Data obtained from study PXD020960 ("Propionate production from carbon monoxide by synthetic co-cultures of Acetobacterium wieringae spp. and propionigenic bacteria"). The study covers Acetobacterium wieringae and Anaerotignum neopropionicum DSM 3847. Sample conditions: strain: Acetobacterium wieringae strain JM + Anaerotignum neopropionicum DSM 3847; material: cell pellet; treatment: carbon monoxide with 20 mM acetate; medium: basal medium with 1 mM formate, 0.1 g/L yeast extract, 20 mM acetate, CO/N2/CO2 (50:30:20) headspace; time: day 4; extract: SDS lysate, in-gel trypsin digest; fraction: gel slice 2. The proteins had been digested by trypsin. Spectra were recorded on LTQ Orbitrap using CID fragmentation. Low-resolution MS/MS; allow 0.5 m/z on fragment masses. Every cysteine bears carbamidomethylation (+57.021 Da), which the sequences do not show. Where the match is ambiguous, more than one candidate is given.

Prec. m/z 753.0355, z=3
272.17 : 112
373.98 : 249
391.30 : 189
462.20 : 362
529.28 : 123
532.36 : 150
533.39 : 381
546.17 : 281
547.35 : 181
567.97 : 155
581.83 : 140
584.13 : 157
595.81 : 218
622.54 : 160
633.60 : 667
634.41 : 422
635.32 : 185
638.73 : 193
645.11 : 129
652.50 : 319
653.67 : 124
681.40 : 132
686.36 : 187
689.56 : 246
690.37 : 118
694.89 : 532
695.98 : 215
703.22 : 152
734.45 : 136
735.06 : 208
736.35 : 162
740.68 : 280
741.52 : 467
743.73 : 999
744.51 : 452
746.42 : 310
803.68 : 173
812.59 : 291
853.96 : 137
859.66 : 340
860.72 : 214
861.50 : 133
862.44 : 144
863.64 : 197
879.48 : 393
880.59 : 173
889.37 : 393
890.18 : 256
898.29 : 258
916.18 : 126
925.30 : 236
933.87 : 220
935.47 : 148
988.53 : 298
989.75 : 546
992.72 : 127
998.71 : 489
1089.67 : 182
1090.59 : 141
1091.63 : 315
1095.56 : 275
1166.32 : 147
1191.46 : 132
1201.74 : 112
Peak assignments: 391.30: y_3 +ESR; 462.20: y_4 +A; 533.39: y_5 +A; 634.41: y_6 +T; 879.48: y_8 +NM; 1095.56: y_10 +SE; 584.13: y_11²⁺ +A; 633.60: y_12²⁺ +V; 889.37: y_17²⁺; 935.47: b_8; 992.72: b_9 +G; 1091.63: b_10 +V; 581.83: b_11²⁺ +A; 812.59: b_15²⁺; 998.71: b_19²⁺; 862.44: y_8-NH3; 803.68: b_15-H2O²⁺; 853.96: b_16-H2O²⁺; 989.75: b_19-H2O²⁺; 635.32: y_6 13C; 880.59: y_8 13C
Best hit: LEHTINNLGVASENMTAAESR (prob. 0.99)
Chemical formula: C92H153N29O35S | Mass error: +1.9 ppm | Intensity explained: 38% | Protein: Flagellin (hag, A0A136WFM5)